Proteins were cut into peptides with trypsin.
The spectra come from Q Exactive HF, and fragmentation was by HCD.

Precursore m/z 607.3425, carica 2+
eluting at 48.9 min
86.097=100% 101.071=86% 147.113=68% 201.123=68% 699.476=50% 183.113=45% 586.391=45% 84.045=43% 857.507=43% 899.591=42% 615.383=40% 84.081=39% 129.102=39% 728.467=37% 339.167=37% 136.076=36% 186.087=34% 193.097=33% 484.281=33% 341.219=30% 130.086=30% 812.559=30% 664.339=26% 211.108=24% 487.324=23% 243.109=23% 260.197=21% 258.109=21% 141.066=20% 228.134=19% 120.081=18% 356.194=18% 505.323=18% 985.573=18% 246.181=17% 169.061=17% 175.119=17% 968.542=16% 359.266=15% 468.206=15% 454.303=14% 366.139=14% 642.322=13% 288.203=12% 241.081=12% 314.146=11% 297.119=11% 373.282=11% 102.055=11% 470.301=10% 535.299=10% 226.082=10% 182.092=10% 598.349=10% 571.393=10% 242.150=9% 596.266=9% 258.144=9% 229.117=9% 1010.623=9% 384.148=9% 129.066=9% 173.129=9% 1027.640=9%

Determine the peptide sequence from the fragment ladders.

For precursor m/z 607.3425 and charge 2+: neutral mass 1212.670 Da.

We read the y series from the C-terminus, starting from water plus a proton (19.018):
y1 147.113: +128.095 = K
y2 260.197: +113.084 = L/I
y3 373.282: +113.085 = L/I
y5 615.383: +242.101 = possibly N + Q
y6 728.467: +113.084 = L/I
y7 857.507: +129.040 = E
y8 985.573: +128.066 = Q
Gap from the last y ion to MH+: 228.10 = possibly D + L/I, or E + V, or M + P, or N + N

Result: [228.10 Da]QEL[242.101 Da]LLK, incomplete where a mass is shown. L = Leu or Ile.

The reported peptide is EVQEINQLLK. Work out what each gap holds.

The gap of 228.10 is EV, calculated 228.111.
The gap of 242.101 is NQ, calculated 242.102.
Peptide mass: 1212.671 Da (calculated).

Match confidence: very high, 98%
Peak assignments: y(1) at 147.113; y(2) at 260.197; y(3) at 373.282; y(5) at 615.383; y(6) at 728.467; y(7) at 857.507; y(8) at 985.573; b(2) at 229.117; y(1)-H2O at 129.102; y(1)-NH3 at 130.086; y(8)-NH3 at 968.542; y(8)-H2O++ at 484.281; b(2)-H2O at 211.108; b(3)-H2O at 339.167; b(4)-H2O at 468.206; a(1) at 102.055; a(2) at 201.123; int(INQ) at 356.194; immonium E-H2O at 84.045; immonium K-NH3 at 84.081; immonium L/I at 86.097; immonium Q at 101.071
Probable co-eluting peptide: ANQSLLVQIVK, charge 2, m/z 606.87; its peaks: b(2) at 186.087; y(2) at 246.181; b(3) at 314.146; y(3) at 359.266; y(4) at 487.324; y(5) at 586.391; y(6) at 699.476; y(7) at 812.559; y(8) at 899.591